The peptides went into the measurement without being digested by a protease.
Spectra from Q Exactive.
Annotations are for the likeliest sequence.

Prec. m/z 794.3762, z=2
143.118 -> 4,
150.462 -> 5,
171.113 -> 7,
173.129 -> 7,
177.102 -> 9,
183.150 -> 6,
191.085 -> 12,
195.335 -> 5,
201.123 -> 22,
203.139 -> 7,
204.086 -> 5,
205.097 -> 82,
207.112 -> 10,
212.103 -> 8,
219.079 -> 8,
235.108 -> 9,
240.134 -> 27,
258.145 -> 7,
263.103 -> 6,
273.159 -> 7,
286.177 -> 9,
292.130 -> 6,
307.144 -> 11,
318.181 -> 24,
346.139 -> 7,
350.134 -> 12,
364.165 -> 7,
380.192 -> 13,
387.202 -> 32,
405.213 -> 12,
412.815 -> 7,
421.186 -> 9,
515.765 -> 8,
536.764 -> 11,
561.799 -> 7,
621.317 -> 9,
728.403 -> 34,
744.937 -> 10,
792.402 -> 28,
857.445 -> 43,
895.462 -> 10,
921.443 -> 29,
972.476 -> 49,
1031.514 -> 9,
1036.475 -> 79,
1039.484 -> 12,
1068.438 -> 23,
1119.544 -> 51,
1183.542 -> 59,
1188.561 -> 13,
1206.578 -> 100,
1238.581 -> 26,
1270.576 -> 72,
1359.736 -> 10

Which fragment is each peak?
ion	m/z
y11-CH4SO	1206.578
b2	205.097
y9	1036.475
y11	1270.576
y10	1183.542
y10-CH4SO	1119.544
y9-CH4SO	972.476
y8-CH4SO	857.445
y7-CH4SO	728.403
b4-H2O	387.202
y8	921.443
y7	792.402
int(GLS-H2O)	240.134
b11	1238.581
b3	318.181
int(LS)	201.123
b9	1039.484
int(M[Oxidation]A-CO)	191.085
b4	405.213
int(SFD)	350.134
int(SF-CO)	207.112
y3-CH4SO	286.177
int(SF)	235.108
a2	177.102
int(M[Oxidation]A)	219.079
y2	203.139
int(LS-CO)	173.129
int(GLS)	258.145
int(GL)	171.113
int(FD)	263.103
int(GL-CO)	143.118

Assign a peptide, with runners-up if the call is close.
{"FGLSFDESRAQM[Oxidation]AL": "99%"}